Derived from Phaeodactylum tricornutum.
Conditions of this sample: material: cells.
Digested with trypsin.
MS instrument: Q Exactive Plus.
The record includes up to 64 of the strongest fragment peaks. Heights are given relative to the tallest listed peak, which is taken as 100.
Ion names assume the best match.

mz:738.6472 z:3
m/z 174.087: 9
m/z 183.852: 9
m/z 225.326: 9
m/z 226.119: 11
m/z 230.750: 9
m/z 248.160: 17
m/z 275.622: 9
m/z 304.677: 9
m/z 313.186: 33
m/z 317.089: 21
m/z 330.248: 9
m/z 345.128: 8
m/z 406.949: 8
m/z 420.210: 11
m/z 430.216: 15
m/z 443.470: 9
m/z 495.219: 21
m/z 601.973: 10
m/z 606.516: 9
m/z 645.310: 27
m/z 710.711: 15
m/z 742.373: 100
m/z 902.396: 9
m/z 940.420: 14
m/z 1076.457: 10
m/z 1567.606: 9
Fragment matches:
248.160: y2 +TK
420.210: y4 +GD
645.310: y6 +PQ
742.373: y7 +P
902.396: y8 +C(cam)
940.420: y17^2+
317.089: b3-18
226.119: internal-PQ
313.186: internal-PSK
495.219: internal-PPQGD
Assignment: SSC(cam)PSKPSTYGC(cam)C(cam)PPQGDTK, 0.90
Modified residues: carbamidomethylation on C3, carbamidomethylation on C12 and carbamidomethylation on C13 | Theoretical neutral mass: 2212.9187 Da | Matched intensity: 63% | Bonds covered: 6 of 19 | Protein's organism: Phaeodactylum tricornutum | Order taken from the database: S1-C3, P4-C12, P15-Q16, G17-D18, T19-K20